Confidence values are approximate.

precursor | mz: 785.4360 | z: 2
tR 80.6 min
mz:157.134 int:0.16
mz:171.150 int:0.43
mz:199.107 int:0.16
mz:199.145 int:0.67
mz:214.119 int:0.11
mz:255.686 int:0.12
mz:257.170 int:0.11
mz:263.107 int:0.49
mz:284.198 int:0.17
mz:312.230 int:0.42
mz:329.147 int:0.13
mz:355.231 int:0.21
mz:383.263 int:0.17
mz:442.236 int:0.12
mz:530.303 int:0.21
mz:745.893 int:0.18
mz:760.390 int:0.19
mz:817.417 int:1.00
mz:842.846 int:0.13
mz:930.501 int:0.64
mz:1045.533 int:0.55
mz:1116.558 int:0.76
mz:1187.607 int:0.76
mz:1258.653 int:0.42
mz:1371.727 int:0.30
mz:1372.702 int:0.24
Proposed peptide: VVLAAADLGTEAGVQR
Certainty: secure, 99%
Modifications: none
Molecular formula: C67H116N20O23
Precursor mass error: +3.3 ppm
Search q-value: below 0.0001
Organism: Mus musculus
Measured neutral mass: 1568.857 Da
What each peak is:
a2+: 171.150
b2+: 199.145
internal AAA: 214.119
internal VLA: 284.198
b3+: 312.230
internal AAAD: 329.147
b4+: 383.263
y4-NH3+: 442.236
y5+: 530.303
y7+: 760.390
y8+: 817.417
y9+: 930.501
y10+: 1045.533
y11+: 1116.558
y12+: 1187.607
y13+: 1258.653
y14+: 1371.727

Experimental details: Taxon: Mus musculus. For digestion, trypsin was used. Instrument used: Orbitrap Exploris 480. Fragmentation used: HCD.